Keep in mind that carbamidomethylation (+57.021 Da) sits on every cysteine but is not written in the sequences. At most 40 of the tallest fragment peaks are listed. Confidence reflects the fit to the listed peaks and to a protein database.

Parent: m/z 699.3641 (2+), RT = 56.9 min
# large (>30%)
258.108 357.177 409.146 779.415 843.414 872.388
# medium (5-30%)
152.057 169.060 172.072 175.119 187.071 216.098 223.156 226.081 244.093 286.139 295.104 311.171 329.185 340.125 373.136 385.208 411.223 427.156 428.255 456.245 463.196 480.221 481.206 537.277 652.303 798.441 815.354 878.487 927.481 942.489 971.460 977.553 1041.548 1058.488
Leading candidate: ADAVVVPVNPM(ox)NR (0.99)
Modifications: oxidation on M11 | Formula: C59H100N18O19S | Error: +0.3 ppm | Explained intensity: 45% | Bond coverage: 6 of 12 | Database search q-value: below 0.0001 | Source protein: Long-chain-fatty-acid-CoA ligase (Acyl-CoA synthetase (AMP-forming)/AMP-acid ligase II) (fadD, Q1LK14) | Location: 101-113 | Precursor neutral mass: 1396.714 Da | Order not shown by the fragments: A1-D2, P7-N12
Fragment annotation: {"169.060": "b(2)-H2O", "175.119": "y(1)", "187.071": "b(2)", "258.108": "b(3)", "286.139": "internal DAV", "311.171": "internal PVN", "357.177": "b(4)", "385.208": "internal DAVV", "456.245": "b(5)", "779.415": "y(7)-CH4SO", "843.414": "y(7)", "878.487": "y(8)-CH4SO", "942.489": "y(8)", "977.553": "y(9)-CH4SO", "1041.548": "y(9)"}

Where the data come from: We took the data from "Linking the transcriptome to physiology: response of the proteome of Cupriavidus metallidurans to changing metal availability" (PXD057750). The sample was taken from Cupriavidus metallidurans CH34. Recorded for this sample: medium: Tris-buffered mineral salt medium with sodium gluconate. The enzyme used for digestion was trypsin. The spectra come from Orbitrap Exploris 480, and fragmentation was by HCD.